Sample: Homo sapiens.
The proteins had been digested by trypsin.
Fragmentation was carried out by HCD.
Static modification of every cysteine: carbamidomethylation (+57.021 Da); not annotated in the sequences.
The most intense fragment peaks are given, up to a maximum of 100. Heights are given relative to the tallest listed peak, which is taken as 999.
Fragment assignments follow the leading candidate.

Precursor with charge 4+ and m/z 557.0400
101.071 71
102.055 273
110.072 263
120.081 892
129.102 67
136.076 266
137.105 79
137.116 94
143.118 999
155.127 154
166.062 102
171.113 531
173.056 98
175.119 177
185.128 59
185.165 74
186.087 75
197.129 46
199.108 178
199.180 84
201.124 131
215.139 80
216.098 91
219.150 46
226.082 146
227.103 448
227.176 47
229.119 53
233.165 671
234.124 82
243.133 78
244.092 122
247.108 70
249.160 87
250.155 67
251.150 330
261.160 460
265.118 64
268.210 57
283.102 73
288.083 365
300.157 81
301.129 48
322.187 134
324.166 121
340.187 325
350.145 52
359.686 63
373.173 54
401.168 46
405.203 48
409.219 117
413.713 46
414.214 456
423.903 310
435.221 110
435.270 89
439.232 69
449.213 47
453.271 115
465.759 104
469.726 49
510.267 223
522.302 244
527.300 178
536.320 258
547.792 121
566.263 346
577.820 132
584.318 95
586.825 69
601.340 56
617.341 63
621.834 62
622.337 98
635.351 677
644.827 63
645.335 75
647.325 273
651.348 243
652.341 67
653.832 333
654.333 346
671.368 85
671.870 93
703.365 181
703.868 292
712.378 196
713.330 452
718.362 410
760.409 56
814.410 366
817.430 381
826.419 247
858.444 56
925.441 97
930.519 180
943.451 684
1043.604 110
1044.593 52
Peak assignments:
y11++	635.35
b3	414.21
y6	718.36
y7	817.43
b2	251.15
internal PEL	340.19
y11+++	423.90
y5	647.33
Imm-E	102.06
Imm-Y	136.08
Imm-H	110.07
b7	826.42
y9++	522.30
y4	510.27
b6	712.38
y8	930.52
b4	527.30
y1	175.12
y10-H2O++	577.82
y5++	324.17
y7++	409.22
internal PELL	453.27
y9	1043.60
y8++	465.76
b5	584.32
Imm-Q	101.07
y3	439.23
y10++	586.83
y6++	359.69
b8-NH3++	469.73
b7-NH3++	405.20
b7++	413.71
Best match: IHYIGQNEPELLVAHAYTR with an M+1 precursor, 0.80; alternatively IHYIGQN(deam)EPELLVAHAYTR, 0.10
Source protein: Heme oxygenase 2 (HMOX2, P30519); Organism: Homo sapiens; Measured neutral mass: 2224.131 Da (M+1 peak)